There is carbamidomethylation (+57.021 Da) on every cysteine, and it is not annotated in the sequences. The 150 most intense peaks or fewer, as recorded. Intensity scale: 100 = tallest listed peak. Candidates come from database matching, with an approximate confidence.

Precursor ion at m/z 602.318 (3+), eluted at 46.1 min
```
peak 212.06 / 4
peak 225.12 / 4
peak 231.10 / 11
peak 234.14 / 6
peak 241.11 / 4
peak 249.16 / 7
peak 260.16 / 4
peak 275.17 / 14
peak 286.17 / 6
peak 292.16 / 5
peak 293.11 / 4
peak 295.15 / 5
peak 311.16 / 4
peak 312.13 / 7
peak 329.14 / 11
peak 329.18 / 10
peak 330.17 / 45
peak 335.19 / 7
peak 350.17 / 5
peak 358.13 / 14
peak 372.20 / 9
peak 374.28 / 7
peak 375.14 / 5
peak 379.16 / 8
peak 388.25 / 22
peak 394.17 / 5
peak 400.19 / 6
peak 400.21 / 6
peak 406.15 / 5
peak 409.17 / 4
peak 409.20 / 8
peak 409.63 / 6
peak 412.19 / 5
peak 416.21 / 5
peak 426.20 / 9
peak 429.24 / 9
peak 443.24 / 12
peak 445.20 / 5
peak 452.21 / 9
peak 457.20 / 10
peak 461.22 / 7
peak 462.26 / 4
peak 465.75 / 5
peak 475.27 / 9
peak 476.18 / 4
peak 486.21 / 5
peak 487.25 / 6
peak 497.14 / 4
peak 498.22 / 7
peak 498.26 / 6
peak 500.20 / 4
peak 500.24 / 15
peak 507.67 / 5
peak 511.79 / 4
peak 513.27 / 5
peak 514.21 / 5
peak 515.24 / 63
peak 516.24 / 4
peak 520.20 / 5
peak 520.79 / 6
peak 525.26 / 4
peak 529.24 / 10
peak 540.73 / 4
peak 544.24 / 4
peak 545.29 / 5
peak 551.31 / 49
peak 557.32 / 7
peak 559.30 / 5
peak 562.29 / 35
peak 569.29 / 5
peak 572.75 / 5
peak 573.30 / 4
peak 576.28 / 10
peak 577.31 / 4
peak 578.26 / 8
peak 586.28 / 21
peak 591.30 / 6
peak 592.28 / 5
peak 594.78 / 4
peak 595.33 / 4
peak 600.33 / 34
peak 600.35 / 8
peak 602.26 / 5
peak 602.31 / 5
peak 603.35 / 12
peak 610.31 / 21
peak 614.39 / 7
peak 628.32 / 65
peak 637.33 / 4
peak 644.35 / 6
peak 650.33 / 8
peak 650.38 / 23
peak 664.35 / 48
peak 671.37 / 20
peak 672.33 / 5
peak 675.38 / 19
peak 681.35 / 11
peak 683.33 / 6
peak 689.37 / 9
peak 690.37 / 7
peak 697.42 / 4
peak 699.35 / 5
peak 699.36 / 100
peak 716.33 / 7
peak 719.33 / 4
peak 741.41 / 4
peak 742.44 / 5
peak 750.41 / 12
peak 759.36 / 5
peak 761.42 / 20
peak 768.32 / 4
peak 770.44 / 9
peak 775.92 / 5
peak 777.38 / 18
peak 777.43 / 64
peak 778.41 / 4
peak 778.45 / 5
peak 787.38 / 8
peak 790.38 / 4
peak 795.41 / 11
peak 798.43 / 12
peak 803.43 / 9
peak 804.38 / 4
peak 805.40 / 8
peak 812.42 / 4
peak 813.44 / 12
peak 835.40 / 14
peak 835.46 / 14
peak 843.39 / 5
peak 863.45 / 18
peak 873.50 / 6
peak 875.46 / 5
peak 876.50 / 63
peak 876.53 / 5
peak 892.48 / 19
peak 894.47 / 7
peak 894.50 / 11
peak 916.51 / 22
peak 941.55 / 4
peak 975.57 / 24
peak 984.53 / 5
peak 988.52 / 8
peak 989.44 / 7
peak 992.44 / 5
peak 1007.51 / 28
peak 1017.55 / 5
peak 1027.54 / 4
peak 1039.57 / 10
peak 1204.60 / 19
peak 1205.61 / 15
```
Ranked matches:
* KEADAIAVDGGQVYIAGK | toss-up
* KEADALAVDGGQVYIAGK | toss-up
The sequence fits with Ile and with Leu.
Neutral mass: 1803.932 Da
Assignments for the leading candidate: 275.17: y3+; 329.18: b3+; 358.13: internal-DGGQ; 388.25: y4+; 426.20: b4-H2O+; 487.25: a5+; 498.22: b5-NH3+; 515.24: b5+; 516.24: b5+ iso1; 545.29: y11-NH3++; 551.31: y5+; 600.33: a6+; 628.32: b6+; 650.38: y6+; 671.37: a7+; 681.35: b7-H2O+; 699.36: b7+; 761.42: y7-NH3+; 778.45: y7+; 798.43: b8+; 835.46: y8+; 875.46: y9-NH3+; 892.48: y9+; 1007.51: y10+

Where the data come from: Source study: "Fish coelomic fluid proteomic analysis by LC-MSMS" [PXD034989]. The proteins were cleaved with trypsin. Instrument used: timsTOF Pro.